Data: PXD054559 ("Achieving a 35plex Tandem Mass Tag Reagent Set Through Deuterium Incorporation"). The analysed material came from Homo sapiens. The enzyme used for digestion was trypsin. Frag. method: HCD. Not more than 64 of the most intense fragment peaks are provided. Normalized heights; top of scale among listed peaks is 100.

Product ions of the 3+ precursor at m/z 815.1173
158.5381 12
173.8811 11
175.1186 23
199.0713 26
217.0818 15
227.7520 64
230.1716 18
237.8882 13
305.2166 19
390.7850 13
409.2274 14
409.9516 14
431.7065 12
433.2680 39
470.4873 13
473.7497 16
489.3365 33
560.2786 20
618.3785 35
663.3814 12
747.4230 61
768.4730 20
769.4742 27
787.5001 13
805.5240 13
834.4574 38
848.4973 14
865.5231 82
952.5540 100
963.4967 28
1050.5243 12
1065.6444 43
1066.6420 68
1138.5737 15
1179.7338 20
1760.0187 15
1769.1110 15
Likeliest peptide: (tmtpro)-ALEESESSQLISPPLAQAIR, near certain, 99%
Modified residues: a TMTpro tag on the N-terminus
Chemical formula: C100[13C]7H180N26[15N]2O36
Calculated mass: 2442.3291 Da
Explained intensity: 58%
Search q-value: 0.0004
Measured neutral mass: 2442.330 Da
Stretches of unproven order: A1-L2, S8-L10, P14-I19
Peak assignments: y1 (175.12), ES-H2O internal (199.07), ES internal (217.08), tag ion (305.22), y8 2+ (433.27), b2 (489.34), b3 (618.38), b4 (747.42), y7 (768.47), b5 (834.46), y8-NH3 (848.50), y8 (865.52), y9 (952.55), b6 (963.50), b7 (1050.52), y10 (1065.64)